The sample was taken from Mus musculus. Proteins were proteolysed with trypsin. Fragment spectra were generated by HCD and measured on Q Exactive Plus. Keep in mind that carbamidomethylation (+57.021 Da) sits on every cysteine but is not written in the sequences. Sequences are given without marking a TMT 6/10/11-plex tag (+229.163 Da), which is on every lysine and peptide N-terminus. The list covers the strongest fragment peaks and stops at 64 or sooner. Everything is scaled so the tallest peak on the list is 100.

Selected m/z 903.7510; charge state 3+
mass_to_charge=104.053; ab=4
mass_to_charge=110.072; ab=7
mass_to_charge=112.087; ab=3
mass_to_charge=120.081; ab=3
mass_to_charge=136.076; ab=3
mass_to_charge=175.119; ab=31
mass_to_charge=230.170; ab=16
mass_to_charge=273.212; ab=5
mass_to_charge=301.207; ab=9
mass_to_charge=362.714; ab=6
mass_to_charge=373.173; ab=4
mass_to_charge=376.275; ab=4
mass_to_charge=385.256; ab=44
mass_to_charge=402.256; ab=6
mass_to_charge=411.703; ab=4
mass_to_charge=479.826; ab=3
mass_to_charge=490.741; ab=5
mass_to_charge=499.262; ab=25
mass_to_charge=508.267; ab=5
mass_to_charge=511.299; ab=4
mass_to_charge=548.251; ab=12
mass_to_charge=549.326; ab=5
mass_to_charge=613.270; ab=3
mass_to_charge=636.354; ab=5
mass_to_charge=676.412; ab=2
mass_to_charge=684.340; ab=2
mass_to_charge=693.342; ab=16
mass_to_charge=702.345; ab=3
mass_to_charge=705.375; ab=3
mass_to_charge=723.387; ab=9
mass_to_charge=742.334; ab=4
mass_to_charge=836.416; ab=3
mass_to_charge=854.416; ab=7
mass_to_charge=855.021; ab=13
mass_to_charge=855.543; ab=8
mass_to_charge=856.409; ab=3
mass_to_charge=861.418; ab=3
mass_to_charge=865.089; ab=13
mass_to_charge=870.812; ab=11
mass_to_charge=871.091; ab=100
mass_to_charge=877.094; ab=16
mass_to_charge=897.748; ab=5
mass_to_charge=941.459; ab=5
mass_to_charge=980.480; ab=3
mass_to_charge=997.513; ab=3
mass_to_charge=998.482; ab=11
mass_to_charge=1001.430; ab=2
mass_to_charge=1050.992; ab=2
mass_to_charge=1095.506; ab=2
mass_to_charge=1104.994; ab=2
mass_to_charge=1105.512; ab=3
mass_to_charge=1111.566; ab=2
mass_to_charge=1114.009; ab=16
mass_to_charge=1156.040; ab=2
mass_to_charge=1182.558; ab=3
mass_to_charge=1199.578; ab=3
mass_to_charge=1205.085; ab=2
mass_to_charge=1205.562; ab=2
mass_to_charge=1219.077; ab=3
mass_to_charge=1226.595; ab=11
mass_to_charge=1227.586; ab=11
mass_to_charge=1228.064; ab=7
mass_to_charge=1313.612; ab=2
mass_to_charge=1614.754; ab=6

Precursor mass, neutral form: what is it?
2708.231 Da, found by subtracting 1.00728 from the m/z and multiplying the difference by 3.

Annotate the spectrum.
175.12 y1; 385.26 y3; 411.70 y7++; 1095.51 y10; 548.25 y10++; 742.33 y14++; 301.21 b1; 402.26 b2; 549.33 b3; 636.35 b4; 723.39 b5; 941.46 b7; 998.48 b8; 1111.57 b9; 1226.60 b10; 1614.75 b14; 1050.99 b19++; 511.30 y5-H3PO4; 362.71 y7-H3PO4++; 997.51 y10-H3PO4; 499.26 y10-H3PO4++; 1199.58 y12-H3PO4; 693.34 y14-H3PO4++; 1105.51 y22-H3PO4++; 1156.04 y23-H3PO4++; 705.38 b5-H2O; 836.42 b6-H2O; 980.48 b8-H2O; 1114.01 b21-H3PO4++; 1219.08 b23-H3PO4++; 273.21 a1; 871.09 p-H3PO4+++; 897.75 p-H2O+++; 373.17 int(SGLD); 104.05 imm(M); 112.09 imm(R-NH3); 120.08 imm(F); 230.17 cleaved tag

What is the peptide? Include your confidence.
ATFSSMSGLDSVSDSGEGRGS(ph)PLR - 0.99

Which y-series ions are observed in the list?
y1, y3, y7, y10 and y14.

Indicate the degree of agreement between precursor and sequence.
That is an error of -0.2 ppm, since the calculated m/z is 903.7511.

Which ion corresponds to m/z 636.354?
That's b4 at m/z 636.354, in other words the first 4 residues (ATFS), charge 1+.

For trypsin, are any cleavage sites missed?
The enzyme failed to cut after R19, giving a count of 1.